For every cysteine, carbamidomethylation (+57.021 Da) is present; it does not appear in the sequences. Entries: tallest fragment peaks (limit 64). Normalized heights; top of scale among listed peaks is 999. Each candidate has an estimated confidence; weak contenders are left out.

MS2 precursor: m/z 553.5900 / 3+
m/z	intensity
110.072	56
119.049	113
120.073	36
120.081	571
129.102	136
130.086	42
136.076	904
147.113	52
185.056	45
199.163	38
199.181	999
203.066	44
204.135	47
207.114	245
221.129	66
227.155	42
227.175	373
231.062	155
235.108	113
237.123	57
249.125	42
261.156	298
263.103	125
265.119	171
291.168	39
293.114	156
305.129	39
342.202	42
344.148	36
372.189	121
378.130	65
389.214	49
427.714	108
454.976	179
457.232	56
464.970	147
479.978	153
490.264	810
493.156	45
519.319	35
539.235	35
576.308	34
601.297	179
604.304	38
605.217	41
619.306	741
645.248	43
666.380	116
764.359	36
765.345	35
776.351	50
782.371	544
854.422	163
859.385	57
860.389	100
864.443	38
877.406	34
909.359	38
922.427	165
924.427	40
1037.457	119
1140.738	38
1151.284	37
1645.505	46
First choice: LLDDFDGTYETQGGK
Posterior probability: 99%
PTMs: none; Monoisotopic mass: 1657.7471 Da; Precursor mass error: +0.6 ppm; Cleavages seen: 12 of 14; Source protein: Ephrin type-A receptor 1 (EPHA1, P21709); Protein positions: 773-787; Protein's organism: Homo sapiens; Residues whose order the peaks leave open: D6-G7
Explained peaks:
  120.081 immonium F
  129.102 y1-H2O
  130.086 y1-NH3
  136.076 immonium Y
  147.113 y1
  199.181 a2
  203.066 internal DD-CO
  204.135 y2
  227.175 b2
  231.062 internal DD
  235.108 internal DF-CO
  237.123 y5-NH3²⁺
  261.156 y3
  263.103 internal DF
  265.119 internal TY
  293.114 internal YE
  342.202 b3
  344.148 internal LDD
  372.189 y4-NH3
  378.130 internal DDF
  389.214 y4
  457.232 b4
  490.264 y5
  493.156 internal DDFD
  576.308 a5
  601.297 y6-H2O
  604.304 b5
  619.306 y6
  764.359 y7-H2O
  765.345 y7-NH3
  776.351 b7
  782.371 y7
  859.385 b8-H2O
  877.406 b8
  922.427 y9-H2O
  1037.457 y10-H2O

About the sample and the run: The sample derives from Homo sapiens. The proteins underwent trypsin digestion. Which fragmentation method? HCD.